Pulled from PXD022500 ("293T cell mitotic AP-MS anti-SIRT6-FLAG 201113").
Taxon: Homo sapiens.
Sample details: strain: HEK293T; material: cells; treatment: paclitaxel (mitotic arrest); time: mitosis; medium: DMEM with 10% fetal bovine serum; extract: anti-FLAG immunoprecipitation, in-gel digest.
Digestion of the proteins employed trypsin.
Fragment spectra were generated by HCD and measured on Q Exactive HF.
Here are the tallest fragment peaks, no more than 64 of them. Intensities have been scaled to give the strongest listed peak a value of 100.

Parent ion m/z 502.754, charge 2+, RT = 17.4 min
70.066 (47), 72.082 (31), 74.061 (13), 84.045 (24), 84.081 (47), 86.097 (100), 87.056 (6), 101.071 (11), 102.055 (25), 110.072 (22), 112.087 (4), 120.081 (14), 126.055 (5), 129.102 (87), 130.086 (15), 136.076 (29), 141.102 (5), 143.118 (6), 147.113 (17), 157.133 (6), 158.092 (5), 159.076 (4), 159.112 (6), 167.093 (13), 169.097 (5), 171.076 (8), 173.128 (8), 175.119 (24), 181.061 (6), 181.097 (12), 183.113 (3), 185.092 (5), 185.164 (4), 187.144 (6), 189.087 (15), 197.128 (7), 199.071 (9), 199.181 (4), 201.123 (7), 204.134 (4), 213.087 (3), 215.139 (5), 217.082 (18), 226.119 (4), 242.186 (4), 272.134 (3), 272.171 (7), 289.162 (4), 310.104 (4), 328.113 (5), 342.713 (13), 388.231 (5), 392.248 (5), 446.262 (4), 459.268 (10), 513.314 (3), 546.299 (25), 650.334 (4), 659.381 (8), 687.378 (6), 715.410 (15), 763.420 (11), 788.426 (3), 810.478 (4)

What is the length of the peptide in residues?
9 residues in total.

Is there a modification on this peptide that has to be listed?
No.

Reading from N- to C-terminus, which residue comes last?
The residue is arginine (R).

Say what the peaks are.
72.082 imm(V)
84.045 imm(E-H2O)
86.097 imm(L/I)
87.056 imm(N)
102.055 a1
112.087 imm(R-NH3)
158.092 y1-NH3
175.119 y1
189.087 a2
199.071 b2-H2O
217.082 b2
272.134 y2-NH3
289.162 y2
328.113 b3-H2O
388.231 y3
459.268 y4
546.299 y5
659.381 y6
788.426 y7

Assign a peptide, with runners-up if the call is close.
ESELSAVNR
How sure: 0.99
Not ruled out: none found

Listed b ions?
b2.

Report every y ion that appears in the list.
y1, y2, y3, y4, y5, y6 and y7.

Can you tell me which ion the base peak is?
That peak, m/z 86.097, is imm(L/I): the immonium ion of leucine or isoleucine.